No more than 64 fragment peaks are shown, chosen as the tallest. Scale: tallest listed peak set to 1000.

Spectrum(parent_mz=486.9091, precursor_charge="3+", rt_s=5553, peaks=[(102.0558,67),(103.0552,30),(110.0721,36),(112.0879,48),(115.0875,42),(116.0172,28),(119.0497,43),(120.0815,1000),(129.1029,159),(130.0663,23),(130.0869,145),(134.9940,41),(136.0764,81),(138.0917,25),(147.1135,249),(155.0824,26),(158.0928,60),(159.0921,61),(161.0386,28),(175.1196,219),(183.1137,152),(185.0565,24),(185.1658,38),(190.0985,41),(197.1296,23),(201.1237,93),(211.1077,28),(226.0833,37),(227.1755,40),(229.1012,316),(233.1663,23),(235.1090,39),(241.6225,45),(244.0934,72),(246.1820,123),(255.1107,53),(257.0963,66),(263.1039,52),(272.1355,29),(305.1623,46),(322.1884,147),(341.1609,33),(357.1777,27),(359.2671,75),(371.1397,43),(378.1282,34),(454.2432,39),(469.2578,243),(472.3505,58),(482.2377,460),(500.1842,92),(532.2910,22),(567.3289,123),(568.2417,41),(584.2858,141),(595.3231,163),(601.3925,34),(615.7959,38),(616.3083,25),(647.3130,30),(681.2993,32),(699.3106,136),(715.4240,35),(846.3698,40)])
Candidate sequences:
1. EVDRLFDDFFR, probability 0.99
Modified residues: none; Molecular formula: C67H95N17O20; Mass error: +7.9 ppm; Explained intensity: 54%; Bond coverage: 6 of 10; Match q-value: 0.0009; Order not shown by the fragments: E1-V2, D3-F6
Interpreted peaks:
120.0815 imm F
482.2377 b4-H2O
469.2578 y3
175.1196 y1
595.3231 b5-H2O
322.1884 y2
584.2858 y4
699.3106 y5
201.1237 a2
102.0558 a1
158.0928 y1-NH3
263.1039 int(FD)
112.0879 imm R-NH3
305.1623 y2-NH3
241.6225 b4-H2O++
235.1090 int(FD-CO)
615.7959 y9++
378.1282 int(FDD)
681.2993 y5-H2O
272.1355 int(DR)
211.1077 b2-H2O
532.2910 int(DRLF)

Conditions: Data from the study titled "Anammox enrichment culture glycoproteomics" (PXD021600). Species in the dataset: Candidatus Kuenenia stuttgartensis and Candidatus Brocadia sapporoensis. Conditions of this sample: material: enrichment culture biomass. The protein sample was treated with trypsin for digestion. For these measurements the instrument was Q Exactive and fragmentation was done by HCD.